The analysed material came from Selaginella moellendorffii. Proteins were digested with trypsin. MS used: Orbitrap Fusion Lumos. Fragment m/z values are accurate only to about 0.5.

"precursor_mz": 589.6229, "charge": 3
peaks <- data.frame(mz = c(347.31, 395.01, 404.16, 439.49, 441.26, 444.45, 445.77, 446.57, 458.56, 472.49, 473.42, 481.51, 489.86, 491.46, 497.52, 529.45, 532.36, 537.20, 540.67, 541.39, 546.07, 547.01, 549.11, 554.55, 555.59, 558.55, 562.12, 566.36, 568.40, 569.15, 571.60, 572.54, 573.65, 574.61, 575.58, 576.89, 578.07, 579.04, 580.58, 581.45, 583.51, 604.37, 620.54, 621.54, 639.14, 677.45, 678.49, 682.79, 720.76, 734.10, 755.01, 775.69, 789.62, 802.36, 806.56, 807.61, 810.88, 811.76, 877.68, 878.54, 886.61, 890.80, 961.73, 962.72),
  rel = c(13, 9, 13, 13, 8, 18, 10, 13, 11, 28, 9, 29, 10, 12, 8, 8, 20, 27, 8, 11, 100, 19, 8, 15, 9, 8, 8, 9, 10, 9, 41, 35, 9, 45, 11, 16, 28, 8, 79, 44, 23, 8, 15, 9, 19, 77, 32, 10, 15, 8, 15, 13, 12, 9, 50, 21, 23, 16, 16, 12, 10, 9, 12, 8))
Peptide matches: {"KAQLGQYTAEGESDAAK": "99%"}
Mods: none
Chemical formula: C74H119N21O29
Theoretical neutral mass: 1765.8483 Da
Matched intensity: 45%
Cleavages seen: 10 of 16
Source protein: Fructose-bisphosphate aldolase (SELMODRAFT_227983, D8RHD1)
Protein positions: 364-380
Order not fixed by the main ion series: K1-Q3, G5-Q6, D14-K17
Assigned peaks:
y8 2+ or y4 404.16
y9 2+ 439.49
b4 441.26
y10 2+ 489.86
y5 491.46
b10 2+ 546.07
y11 2+ 571.60
b11 2+ 574.61
y6 620.54
b12 2+ 639.14
y7 677.45
y7 iso1 678.49
b13 2+ 682.79
y14 2+ 720.76
b15 2+ or y15-H2O 2+ 775.69
b7 789.62
y8 806.56
y8 iso1 807.61
y9 877.68
b8 890.80
b9 961.73
b9 iso1 962.72